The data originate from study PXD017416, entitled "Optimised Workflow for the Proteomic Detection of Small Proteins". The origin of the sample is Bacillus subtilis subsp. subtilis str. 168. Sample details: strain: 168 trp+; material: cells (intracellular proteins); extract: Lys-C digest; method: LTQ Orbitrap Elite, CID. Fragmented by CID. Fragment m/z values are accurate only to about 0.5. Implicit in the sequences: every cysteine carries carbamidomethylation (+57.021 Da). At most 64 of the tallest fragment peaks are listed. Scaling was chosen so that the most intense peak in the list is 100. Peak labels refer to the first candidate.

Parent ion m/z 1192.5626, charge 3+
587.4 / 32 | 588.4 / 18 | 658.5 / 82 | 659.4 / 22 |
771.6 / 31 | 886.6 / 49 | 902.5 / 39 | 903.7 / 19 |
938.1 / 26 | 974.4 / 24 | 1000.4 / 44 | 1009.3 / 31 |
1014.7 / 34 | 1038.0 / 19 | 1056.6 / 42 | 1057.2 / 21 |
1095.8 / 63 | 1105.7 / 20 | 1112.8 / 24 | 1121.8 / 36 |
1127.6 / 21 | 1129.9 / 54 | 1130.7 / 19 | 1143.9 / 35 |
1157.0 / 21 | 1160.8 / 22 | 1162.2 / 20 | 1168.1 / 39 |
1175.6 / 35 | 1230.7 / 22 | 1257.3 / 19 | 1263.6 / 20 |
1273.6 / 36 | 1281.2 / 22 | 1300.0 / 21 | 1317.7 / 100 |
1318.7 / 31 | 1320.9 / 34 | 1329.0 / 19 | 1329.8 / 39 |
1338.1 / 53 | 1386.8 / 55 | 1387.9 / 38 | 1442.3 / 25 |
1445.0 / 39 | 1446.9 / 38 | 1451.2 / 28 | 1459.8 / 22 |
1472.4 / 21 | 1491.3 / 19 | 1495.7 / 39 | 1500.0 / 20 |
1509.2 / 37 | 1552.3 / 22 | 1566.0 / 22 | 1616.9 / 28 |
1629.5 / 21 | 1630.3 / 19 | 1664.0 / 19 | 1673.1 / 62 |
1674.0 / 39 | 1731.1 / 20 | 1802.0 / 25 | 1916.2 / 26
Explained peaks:
587.4 y5
658.5 y6 +A
771.6 y7 +I
886.6 y8 +D
1014.7 y9 +Q
1230.7 y11 +TD
1317.7 y12 +S
1446.9 y13 +E
974.4 y18^2
1038.0 y19^2 +Q
1095.8 y20^2 +D
1338.1 y24^2
1445.0 y26^2 +DV
1509.2 y27^2 +Q
902.5 b8
1273.6 b11 +NQQ(+0.98)
1386.8 b12 +L
1802.0 b16
1009.3 b18^2 +NT
1459.8 b26^2
1495.7 b27^2 +A
1552.3 b28^2 +N
1673.1 b30^2 +QI
1329.0 y24-H2O^2
1500.0 y27-H2O^2
1127.6 b10-NH3
1056.6 b19-H2O^2
1664.0 b30-H2O^2
1129.9 b20^2 or y10
659.4 y6 iso1
903.7 b8 iso1
1318.7 y12 iso1
1387.9 b12 iso1
ID: MSDLLQDVNQQ(+0.98)LDQTANTLESTDQDIANQIRG
How sure: long shot, 30%
Alternative assignments: MSDLLQDVN(+0.98)QQLDQTANTLESTDQDIANQIRG [long shot, 30%]; MSDLLQDVNQ(+0.98)QLDQTANTLESTDQDIANQIRG [long shot, 25%]; MSDLLQ(+0.98)DVNQQLDQTANTLESTDQDIANQIRG [long shot, 5%]
From protein: Protein YukE (yukE, C0SP85); Residues: 66-97; Protein's organism: Bacillus subtilis; Neutral mass: 3574.666 Da